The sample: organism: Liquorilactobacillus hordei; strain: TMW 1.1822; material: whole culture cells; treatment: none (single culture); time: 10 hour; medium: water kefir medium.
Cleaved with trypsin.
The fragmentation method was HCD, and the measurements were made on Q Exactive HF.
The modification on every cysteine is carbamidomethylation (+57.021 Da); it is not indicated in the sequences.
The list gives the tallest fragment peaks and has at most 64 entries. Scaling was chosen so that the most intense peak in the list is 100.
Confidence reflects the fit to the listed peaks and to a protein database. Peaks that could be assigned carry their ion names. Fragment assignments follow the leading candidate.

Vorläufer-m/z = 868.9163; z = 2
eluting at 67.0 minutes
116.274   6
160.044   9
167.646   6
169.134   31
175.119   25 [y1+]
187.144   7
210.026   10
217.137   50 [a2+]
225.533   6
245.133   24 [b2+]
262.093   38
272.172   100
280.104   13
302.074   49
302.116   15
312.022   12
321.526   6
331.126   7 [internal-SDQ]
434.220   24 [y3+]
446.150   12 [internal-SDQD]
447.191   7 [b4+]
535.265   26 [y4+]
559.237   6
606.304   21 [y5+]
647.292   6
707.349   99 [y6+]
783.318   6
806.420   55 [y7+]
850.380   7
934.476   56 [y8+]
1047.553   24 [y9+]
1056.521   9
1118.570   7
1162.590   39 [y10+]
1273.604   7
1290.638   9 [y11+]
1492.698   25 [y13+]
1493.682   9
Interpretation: IMSDQDLQVTATCVR (confidence 99%)
Modified residues: only the fixed ones
Calculated mass: 1735.8233 Da
Matched intensity: 58%
Protein: Aspartate-semialdehyde dehydrogenase (asd, A0A3S6QPN3)
Protein positions: 228-242
Neutral mass: 1735.818 Da
Order not shown by the fragments: I1-M2, S3-D4, C13-V14